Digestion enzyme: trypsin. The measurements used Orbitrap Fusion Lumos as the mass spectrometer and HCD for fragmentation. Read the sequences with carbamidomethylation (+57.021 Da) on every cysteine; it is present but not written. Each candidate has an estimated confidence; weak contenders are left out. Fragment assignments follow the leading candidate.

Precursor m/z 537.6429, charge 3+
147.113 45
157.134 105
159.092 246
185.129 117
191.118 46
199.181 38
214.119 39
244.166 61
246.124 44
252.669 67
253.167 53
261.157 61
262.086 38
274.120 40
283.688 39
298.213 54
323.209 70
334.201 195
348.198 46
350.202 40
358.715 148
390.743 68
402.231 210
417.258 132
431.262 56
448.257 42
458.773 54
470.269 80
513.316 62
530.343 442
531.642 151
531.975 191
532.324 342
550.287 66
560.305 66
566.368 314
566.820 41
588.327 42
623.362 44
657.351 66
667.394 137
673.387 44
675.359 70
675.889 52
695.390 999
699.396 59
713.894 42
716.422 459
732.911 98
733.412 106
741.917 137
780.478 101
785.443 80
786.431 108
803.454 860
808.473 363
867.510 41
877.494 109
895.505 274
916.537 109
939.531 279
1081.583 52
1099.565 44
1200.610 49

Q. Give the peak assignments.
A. y1+ at 147.113 | y2+ at 261.157 | y3+ at 417.258 | y4+ at 530.343 | y5+ at 716.422 | y5++ at 358.715 | y6+ at 803.454 | y6++ at 402.231 | y7+ at 916.537 | y7++ at 458.773 | b4+ at 532.324 | b5+ at 695.390 | b5++ at 348.198 | b6+ at 808.473 | b7+ at 895.505 | b7++ at 448.257 | b8+ at 1081.583 | b10++ at 675.889 | b11++ at 732.911 | y4-NH3+ at 513.316 | y5-NH3+ at 699.396 | y5-NH3++ at 350.202 | y6-H2O+ at 785.443 | y6-NH3+ at 786.431 | b2-NH3+ at 253.167 | b7-H2O+ at 877.494 | a5+ at 667.394 | a6+ at 780.478 | a7+ at 867.510 | prec-H2O+++ at 531.642 | prec-NH3+++ at 531.975 | internal SW-CO at 246.124 | internal SW at 274.120 | immonium W at 159.092 | b11++ isotope at 733.412

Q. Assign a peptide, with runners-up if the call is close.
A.
1. LRVYYLSWLRNK [0.99]